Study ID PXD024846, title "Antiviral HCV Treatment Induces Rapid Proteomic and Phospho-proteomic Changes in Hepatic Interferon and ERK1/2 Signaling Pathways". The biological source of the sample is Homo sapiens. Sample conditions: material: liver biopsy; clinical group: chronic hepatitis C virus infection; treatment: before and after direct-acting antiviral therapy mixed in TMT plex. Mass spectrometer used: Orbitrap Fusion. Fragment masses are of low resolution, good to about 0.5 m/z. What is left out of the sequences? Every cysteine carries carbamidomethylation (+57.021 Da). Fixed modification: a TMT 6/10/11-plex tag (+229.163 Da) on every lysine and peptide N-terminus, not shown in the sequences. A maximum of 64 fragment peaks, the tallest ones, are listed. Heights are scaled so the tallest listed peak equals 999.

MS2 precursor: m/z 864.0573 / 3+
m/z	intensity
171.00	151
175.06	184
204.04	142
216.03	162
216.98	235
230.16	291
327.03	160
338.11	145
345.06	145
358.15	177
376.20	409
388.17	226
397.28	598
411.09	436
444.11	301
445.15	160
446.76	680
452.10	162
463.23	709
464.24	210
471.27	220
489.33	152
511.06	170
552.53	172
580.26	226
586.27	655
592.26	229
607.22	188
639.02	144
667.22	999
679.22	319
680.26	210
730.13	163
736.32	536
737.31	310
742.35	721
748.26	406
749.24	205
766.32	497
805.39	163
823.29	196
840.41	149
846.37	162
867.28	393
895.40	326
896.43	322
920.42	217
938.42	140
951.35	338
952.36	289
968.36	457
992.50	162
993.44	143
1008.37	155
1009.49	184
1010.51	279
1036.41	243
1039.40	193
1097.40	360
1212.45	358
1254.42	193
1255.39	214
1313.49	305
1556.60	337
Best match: VDYESQSTDTQNFS(+79.97)SESK
P(correct): 0.55
Competing matches: VDYESQSTDTQNFSS(+79.97)ESK (0.30); VDYESQS(+79.97)TDTQNFSSESK (0.05)
Protein: Insulin-like growth factor-binding protein 3 (IGFBP3, P17936)
Position in protein: 188-205
Organism: Homo sapiens
Measured neutral mass: 2589.150 Da
Fragment matches, assuming the first: 742.35 = b11^2 | 463.23 = y2 | 736.32 = b4 | 376.20 = y1 | 748.26 = y5-H3PO4 | 951.35 = b6 | 895.40 = y6-H3PO4 | 679.22 = y4 | 737.31 = b4+i | 444.11 = b2 | 592.26 = y3 | 464.24 = y2+i | 749.24 = y5-H3PO4+i | 823.29 = b5 | 1254.42 = b9 | 607.22 = b3 | 1009.49 = y7-H3PO4 | 358.15 = y1-H2O | 805.39 = b5-H2O | 846.37 = y5 | 992.50 = y15^2